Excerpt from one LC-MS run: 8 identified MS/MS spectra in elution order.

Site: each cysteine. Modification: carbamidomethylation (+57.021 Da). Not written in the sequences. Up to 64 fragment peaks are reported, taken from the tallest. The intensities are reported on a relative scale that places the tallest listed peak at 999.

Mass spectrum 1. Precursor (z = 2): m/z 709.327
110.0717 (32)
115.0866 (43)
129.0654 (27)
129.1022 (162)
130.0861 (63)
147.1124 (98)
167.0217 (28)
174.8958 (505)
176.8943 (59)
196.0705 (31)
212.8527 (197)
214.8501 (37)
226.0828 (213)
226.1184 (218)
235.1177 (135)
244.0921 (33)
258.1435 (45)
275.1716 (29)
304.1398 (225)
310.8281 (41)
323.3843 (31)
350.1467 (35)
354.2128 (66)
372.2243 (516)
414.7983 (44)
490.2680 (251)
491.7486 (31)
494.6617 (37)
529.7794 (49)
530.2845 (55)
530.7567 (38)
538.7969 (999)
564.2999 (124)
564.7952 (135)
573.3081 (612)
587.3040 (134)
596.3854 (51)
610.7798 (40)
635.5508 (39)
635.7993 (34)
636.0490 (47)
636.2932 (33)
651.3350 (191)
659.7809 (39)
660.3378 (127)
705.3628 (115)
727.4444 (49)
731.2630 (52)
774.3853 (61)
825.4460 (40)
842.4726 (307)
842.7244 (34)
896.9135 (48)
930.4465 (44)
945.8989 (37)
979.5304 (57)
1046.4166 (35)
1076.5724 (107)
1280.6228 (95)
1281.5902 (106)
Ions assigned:
* 147.1124 = y1 +K
* 275.1716 = y2 +Q
* 372.2243 = y3 +P
* 727.4444 = y6 +KNL
* 842.4726 = y7 +D
* 979.5304 = y8 +H
* 490.2680 = y8++
* 1076.5724 = y9 +P
* 538.7969 = y9++
* 1046.4166 = b9
* 129.1022 = y1-H2O
* 130.0861 = y1-NH3
* 258.1435 = y2-NH3
* 354.2128 = y3-H2O
* 825.4460 = y7-NH3
* 530.2845 = y9-NH3++
* 573.3081 = y10-H3PO4++
* 244.0921 = b3-H3PO4
* 660.3378 = parent-H3PO4++
* 226.1184 = internal PQ
* 235.1177 = internal PH
* 350.1467 = internal PHD
* 705.3628 = internal PHDKNL
* 110.0717 = imm(H)
Assignment: SSS[Phospho]PHDKNLPQK
Estimated confidence: 0.95

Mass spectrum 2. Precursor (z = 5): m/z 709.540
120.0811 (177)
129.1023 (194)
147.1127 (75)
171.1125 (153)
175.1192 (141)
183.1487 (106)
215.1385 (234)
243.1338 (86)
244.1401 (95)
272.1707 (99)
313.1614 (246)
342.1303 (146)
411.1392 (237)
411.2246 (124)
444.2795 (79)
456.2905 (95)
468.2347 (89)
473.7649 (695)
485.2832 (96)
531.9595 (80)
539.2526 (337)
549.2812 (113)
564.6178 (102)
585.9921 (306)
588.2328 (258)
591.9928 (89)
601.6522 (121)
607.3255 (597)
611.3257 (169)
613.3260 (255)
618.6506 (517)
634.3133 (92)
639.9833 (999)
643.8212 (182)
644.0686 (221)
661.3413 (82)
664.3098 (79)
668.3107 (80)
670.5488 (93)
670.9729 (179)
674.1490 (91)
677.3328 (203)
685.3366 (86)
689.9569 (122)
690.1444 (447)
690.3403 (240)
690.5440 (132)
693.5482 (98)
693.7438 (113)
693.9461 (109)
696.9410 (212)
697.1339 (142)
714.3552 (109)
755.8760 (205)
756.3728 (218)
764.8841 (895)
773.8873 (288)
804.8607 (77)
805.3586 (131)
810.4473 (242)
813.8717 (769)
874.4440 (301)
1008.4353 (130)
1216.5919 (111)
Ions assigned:
* 175.1192 = y1 +R
* 549.2812 = y4 +NM[Oxidation]I
* 664.3098 = y5 +D
* 874.4440 = y7 +PL
* 564.6178 = y13+++
* 639.9833 = y15+++ +PE
* 244.1401 = b2 +SR
* 411.1392 = b3 +S[Phospho]
* 813.8717 = b14++
* 485.2832 = y4-CH4SO
* 810.4473 = y7-CH4SO
* 773.8873 = y12-NH3++
* 313.1614 = b3-H3PO4
* 805.3586 = b7-H2O
* 764.8841 = b14-H3PO4++
* 804.8607 = b14-H2O++
* 342.1303 = internal DPE
Assignment: SRS[Phospho]PITTNHRPSPDPEQRPLRS[Phospho]PLDNM[Oxidation]IR
Estimated confidence: 0.85

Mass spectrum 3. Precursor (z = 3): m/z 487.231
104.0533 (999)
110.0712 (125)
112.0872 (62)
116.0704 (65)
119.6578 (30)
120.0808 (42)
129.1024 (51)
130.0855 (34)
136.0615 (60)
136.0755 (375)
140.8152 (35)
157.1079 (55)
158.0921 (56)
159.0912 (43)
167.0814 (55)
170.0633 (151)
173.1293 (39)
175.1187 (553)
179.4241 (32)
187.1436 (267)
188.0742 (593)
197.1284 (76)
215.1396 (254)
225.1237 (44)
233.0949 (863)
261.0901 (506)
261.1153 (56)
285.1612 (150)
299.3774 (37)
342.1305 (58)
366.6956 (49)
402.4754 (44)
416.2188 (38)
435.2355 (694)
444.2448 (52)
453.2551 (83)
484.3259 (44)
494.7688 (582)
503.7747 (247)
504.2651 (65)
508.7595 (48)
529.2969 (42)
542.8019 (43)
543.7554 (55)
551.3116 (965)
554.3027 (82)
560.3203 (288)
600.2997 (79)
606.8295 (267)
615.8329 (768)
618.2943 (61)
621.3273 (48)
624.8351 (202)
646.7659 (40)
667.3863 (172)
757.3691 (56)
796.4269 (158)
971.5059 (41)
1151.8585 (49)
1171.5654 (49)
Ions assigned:
* 175.1187 = y1 +R
* 435.2355 = y3 +PY
* 543.7554 = y8++
* 600.2997 = y9++ +I
* 261.0901 = b2 +ME
* 157.1079 = y1-H2O
* 158.0921 = y1-NH3
* 618.2943 = y5-H3PO4
* 444.2448 = y7-H3PO4++
* 494.7688 = y8-H3PO4++
* 551.3116 = y9-H3PO4++
* 615.8329 = y10-H3PO4++
* 233.0949 = a2
* 187.1436 = internal IT-CO
* 197.1284 = internal IT-H2O
* 215.1396 = internal IT
* 484.3259 = internal ITIR
* 104.0533 = imm(M)
* 112.0872 = imm(R-NH3)
* 136.0755 = imm(Y)
Assignment: MEITIRNS[Phospho]PYR
Estimated confidence: 0.98

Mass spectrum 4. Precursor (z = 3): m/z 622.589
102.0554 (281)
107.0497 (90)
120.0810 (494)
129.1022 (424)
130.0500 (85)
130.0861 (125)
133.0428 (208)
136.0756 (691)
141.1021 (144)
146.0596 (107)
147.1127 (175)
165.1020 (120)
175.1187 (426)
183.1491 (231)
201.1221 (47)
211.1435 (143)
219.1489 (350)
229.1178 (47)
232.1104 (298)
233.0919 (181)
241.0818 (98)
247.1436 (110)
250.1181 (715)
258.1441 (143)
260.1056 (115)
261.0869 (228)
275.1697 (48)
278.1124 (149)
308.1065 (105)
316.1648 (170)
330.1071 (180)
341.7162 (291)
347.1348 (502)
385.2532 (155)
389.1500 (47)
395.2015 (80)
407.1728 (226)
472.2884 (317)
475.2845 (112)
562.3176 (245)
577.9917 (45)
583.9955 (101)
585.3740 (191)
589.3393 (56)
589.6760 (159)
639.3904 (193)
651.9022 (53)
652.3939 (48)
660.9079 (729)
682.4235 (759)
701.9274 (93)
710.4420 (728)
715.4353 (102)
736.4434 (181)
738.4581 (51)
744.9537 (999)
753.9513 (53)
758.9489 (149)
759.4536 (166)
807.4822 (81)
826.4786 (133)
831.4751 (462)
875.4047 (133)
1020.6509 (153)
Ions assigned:
* 147.1127 = y1 +K
* 275.1697 = y2 +Q
* 475.2845 = y4 +SL
* 562.3176 = y5 +S
* 247.1436 = b2 +VF
* 407.1728 = b3 +C
* 129.1022 = y1-H2O
* 130.0861 = y1-NH3
* 258.1441 = y2-NH3
* 875.4047 = y8-H3PO4
* 219.1489 = a2
* 102.0554 = imm(E)
* 120.0810 = imm(F)
* 133.0428 = imm(C(cam))
Assignment: VFCVEEEDS[Phospho]ESSLQK
Estimated confidence: 0.85

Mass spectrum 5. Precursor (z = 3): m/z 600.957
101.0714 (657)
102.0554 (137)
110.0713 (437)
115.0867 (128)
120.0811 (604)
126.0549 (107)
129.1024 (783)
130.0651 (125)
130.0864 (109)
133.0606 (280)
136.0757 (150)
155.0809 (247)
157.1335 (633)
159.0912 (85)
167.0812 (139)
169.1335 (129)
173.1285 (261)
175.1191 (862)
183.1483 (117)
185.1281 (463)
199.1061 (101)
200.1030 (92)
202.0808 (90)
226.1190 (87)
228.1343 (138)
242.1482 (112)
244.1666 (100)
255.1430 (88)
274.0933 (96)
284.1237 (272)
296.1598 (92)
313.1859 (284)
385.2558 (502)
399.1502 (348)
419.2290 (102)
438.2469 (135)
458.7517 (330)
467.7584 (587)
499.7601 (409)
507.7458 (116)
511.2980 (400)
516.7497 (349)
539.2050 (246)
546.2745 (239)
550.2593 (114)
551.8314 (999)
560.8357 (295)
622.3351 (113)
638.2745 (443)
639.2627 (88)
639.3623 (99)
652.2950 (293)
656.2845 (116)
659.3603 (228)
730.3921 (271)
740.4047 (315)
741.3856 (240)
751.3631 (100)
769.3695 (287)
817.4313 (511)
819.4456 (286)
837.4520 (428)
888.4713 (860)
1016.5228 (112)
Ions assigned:
* 175.1191 = y1 +R
* 385.2558 = y3 +PL
* 516.7497 = y9++
* 656.2845 = b7
* 769.3695 = b8 +L
* 511.2980 = y5-H3PO4
* 639.3623 = y6-H3PO4
* 740.4047 = y7-H3PO4
* 837.4520 = y8-H3PO4
* 419.2290 = y8-H3PO4++
* 467.7584 = y9-H3PO4++
* 507.7458 = y9-H2O++
* 638.2745 = b7-H2O
* 751.3631 = b8-H2O
* 169.1335 = a2
* 284.1237 = internal PGE
* 296.1598 = internal PPT
* 399.1502 = internal PGED
* 101.0714 = imm(Q)
* 102.0554 = imm(E)
Assignment: VPGEDGTLPPTQGS[Phospho]PLR
Estimated confidence: 0.99

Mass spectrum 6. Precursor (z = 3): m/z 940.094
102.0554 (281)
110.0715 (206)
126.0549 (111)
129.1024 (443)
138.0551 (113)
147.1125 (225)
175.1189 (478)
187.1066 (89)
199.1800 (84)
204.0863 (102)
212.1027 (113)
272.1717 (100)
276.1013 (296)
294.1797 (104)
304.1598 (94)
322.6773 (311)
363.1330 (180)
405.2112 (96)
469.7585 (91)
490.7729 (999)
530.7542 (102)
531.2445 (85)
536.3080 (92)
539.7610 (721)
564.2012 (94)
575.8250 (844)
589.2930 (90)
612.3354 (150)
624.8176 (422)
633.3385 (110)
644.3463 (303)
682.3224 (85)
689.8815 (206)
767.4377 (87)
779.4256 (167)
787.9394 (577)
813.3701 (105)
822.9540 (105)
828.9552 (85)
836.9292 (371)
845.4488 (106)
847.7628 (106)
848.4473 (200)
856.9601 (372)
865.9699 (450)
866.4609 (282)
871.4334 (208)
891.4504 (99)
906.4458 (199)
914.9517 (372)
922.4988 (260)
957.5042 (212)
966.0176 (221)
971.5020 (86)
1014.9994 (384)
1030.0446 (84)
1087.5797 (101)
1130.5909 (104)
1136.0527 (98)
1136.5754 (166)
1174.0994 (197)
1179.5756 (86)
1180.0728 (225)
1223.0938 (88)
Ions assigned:
* 175.1189 = y1 +R
* 304.1598 = y2 +E
* 644.3463 = y5 +PSR
* 322.6773 = y5++
* 539.7610 = y8++ +PRT[Phospho]
* 589.2930 = y9++ +V
* 624.8176 = y10++ +A
* 682.3224 = y11++ +D
* 836.9292 = y14++ +PVL
* 276.1013 = b3 +AGM[Oxidation]
* 363.1330 = b4 +S
* 490.7729 = y8-H3PO4++
* 530.7542 = y8-H2O++
* 531.2445 = y8-NH3++
* 575.8250 = y10-H3PO4++
* 633.3385 = y11-H3PO4++
* 689.8815 = y12-H3PO4++
* 787.9394 = y14-H3PO4++
* 871.4334 = y15-H3PO4++
* 914.9517 = y16-H3PO4++
* 971.5020 = y17-H3PO4++
* 1179.5756 = y21-H3PO4++
* 1223.0938 = y22-H3PO4++
* 212.1027 = b3-CH4SO
* 102.0554 = imm(E)
* 1180.0728 = y21-H3PO4++ 13C
Assignment: AGM[Oxidation]SSNQSISS[Phospho]PVLDAVPRT[Phospho]PSRER
Estimated confidence: 0.98

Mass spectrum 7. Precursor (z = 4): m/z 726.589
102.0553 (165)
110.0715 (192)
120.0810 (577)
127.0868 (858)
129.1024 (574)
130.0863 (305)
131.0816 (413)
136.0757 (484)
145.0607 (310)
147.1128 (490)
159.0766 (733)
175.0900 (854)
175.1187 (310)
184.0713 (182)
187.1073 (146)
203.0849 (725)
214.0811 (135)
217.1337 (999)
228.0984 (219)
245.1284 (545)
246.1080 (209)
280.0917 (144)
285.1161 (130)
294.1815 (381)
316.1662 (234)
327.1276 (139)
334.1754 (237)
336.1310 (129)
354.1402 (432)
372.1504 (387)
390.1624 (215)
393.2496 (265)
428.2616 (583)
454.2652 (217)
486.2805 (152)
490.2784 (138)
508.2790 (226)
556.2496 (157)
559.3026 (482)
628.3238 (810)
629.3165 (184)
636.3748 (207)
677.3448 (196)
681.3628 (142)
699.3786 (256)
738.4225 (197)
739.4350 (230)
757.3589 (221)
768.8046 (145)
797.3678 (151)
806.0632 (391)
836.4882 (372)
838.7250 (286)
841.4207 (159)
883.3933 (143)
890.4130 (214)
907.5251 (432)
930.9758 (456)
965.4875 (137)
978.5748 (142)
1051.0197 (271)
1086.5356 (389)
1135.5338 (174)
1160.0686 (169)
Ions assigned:
* 147.1128 = y1 +K
* 294.1815 = y2 +F
* 393.2496 = y3 +V
* 508.2790 = y4 +D
* 636.3748 = y5 +K
* 836.4882 = y7 +SL
* 907.5251 = y8 +A
* 454.2652 = y8++
* 978.5748 = y9 +A
* 930.9758 = y17++
* 1135.5338 = y21++
* 757.3589 = y21+++
* 838.7250 = y23+++ +PF
* 159.0766 = b2 +TG
* 246.1080 = b3 +S
* 390.1624 = b5 +GS
* 129.1024 = y1-H2O
* 130.0863 = y1-NH3
* 965.4875 = y18-H3PO4++
* 1051.0197 = y20-H3PO4++
* 1086.5356 = y21-H3PO4++
* 1160.0686 = y22-H3PO4++
* 228.0984 = b3-H2O
* 285.1161 = b4-H2O
* 372.1504 = b5-H2O
* 768.8046 = b16-NH3++
* 131.0816 = a2
* 316.1662 = internal PFA
* 102.0553 = imm(E)
* 120.0810 = imm(F)
Assignment: TGSGSPFAGNS[Phospho]PAREGEQDAASLKDVFK
Estimated confidence: 0.99

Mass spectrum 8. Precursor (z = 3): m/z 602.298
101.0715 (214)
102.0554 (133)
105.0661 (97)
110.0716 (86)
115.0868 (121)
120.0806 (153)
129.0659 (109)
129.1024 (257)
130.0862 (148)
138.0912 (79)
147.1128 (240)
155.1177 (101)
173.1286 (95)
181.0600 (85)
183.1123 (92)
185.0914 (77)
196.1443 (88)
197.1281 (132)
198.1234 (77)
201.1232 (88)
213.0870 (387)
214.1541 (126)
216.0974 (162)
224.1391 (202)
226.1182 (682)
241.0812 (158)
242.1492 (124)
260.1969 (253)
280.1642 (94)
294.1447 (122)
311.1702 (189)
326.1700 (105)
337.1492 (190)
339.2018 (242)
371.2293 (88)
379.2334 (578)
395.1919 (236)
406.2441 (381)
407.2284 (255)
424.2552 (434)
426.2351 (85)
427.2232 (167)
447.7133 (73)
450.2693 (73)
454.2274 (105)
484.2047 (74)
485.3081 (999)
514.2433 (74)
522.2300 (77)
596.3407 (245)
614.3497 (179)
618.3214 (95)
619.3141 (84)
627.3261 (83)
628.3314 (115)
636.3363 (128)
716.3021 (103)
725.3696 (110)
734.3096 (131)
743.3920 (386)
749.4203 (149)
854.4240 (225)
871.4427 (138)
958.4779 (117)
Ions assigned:
* 147.1128 = y1 +K
* 260.1969 = y2 +L
* 485.3081 = y4 +PQ
* 614.3497 = y5 +E
* 743.3920 = y6 +E
* 871.4427 = y7 +Q
* 958.4779 = y8 +S
* 242.1492 = b2 +QI
* 522.2300 = b4 +S[Phospho]L
* 734.3096 = b6 +PD
* 129.1024 = y1-H2O
* 130.0862 = y1-NH3
* 371.2293 = y3-NH3
* 596.3407 = y5-H2O
* 854.4240 = y7-NH3
* 427.2232 = y7-H2O++
* 224.1391 = b2-H2O
* 311.1702 = b3-H3PO4
* 424.2552 = b4-H3PO4
* 636.3363 = b6-H3PO4
* 716.3021 = b6-H2O
* 749.4203 = b7-H3PO4
* 101.0715 = a1
* 214.1541 = a2
* 173.1286 = internal LS-CO
* 183.1123 = internal LS-H2O
* 185.0914 = internal PD-CO
* 198.1234 = internal PQ-CO
* 201.1232 = internal LS
* 213.0870 = internal PD
* 216.0974 = internal SQ
* 226.1182 = internal PQ
* 326.1700 = internal LPD
* 339.2018 = internal PQL
* 484.2047 = internal QEEP
* 102.0554 = imm(E)
Assignment: QIS[Phospho]LPDLSQEEPQLK
Estimated confidence: 0.99

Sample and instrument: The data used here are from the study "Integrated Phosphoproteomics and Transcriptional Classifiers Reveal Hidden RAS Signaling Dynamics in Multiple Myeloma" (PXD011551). The sample was obtained from Homo sapiens. Sample details: health: multiple myeloma; strain: AMO-1; extract: phosphopeptide enrichment (Fe3+-IMAC). The protease here was trypsin. The instrument in this experiment was Q Exactive Plus; ions were fragmented by HCD.